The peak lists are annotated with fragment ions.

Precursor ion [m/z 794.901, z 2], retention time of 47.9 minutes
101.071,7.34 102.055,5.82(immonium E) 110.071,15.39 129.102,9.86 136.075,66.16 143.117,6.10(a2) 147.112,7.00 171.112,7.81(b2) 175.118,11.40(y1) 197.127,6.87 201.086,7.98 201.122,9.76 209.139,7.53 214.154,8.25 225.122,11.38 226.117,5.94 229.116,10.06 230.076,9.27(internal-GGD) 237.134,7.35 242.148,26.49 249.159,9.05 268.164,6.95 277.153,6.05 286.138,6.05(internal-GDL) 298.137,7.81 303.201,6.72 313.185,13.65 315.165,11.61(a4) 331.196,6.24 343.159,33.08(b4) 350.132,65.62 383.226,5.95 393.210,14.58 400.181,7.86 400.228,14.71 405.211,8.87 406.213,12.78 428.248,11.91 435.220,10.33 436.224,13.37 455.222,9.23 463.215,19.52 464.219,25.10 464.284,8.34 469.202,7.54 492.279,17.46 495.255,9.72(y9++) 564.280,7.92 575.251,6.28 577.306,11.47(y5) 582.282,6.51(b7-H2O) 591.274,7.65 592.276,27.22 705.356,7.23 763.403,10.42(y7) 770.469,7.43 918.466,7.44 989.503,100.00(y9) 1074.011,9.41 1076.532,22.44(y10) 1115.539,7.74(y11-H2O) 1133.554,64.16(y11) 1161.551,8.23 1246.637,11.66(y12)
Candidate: IGGDLGSPESVTVAMR (0.99)
Modifications: none; Elemental formula: C66H113N19O24S; Intensity explained: 36%; Backbone bonds with an ion: 8 of 15; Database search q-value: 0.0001; Source protein: Ubiquitin carboxyl-terminal hydrolase (LOC116289644, A0A6P8HA51); Location: 142-157; Neutral mass: 1587.787 Da; Peptide ends: one end was not made by the enzyme; Stretches of unproven order: I1-G2, G3-D4, P8-E9, S10-V11, T12-M15

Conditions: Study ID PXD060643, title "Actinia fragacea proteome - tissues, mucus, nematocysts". Sample from Actinia fragacea. Sample details: extract: SDT buffer protein extract, trypsin digest. The proteins underwent trypsin digestion. Acquisition details: instrument Q Exactive HF, fragmentation HCD.